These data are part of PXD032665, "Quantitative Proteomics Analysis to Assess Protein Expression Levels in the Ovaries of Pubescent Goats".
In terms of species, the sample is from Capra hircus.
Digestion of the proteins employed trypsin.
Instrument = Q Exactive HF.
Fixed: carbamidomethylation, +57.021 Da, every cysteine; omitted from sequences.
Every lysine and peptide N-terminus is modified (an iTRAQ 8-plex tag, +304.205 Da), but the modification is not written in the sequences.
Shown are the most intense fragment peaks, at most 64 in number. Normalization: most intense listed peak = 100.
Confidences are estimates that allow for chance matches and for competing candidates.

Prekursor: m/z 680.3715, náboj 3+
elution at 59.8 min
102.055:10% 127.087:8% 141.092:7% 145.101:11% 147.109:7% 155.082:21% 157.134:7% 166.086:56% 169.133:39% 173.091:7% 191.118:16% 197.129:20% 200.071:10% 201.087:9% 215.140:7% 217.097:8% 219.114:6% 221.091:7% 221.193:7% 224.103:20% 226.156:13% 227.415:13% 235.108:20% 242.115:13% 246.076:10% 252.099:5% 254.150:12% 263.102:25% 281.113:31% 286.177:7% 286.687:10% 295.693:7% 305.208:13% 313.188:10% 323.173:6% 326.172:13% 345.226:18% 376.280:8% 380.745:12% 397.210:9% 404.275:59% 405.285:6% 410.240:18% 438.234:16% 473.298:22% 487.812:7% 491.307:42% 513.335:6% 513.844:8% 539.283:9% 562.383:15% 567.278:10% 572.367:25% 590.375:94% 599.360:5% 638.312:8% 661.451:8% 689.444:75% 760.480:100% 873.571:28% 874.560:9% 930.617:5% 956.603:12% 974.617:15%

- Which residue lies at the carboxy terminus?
  Phenylalanine, written F.

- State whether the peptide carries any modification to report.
  No, none.

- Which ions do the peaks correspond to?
  166.09	y1
281.11	y2
404.28	b1
491.31	b2
590.38	b3
689.44	b4
760.48	b5
873.57	b6
974.62	b7
263.10	y2-H2O
473.30	b2-H2O
572.37	b3-H2O
956.60	b7-H2O
376.28	a1
562.38	a3
661.45	a4
127.09	int. GP-CO
155.08	int. GP
173.09	int. EA-CO
201.09	int. EA
438.23	int. PSGPV
102.06	immonium E
305.21	cleaved tag

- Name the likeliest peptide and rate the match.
  VSVVALTPSGPVEAFDF [99%]

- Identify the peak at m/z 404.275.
  The peak at m/z 404.275 is b1: the first residue (V), charge 1+.

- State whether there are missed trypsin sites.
  No missed cleavages.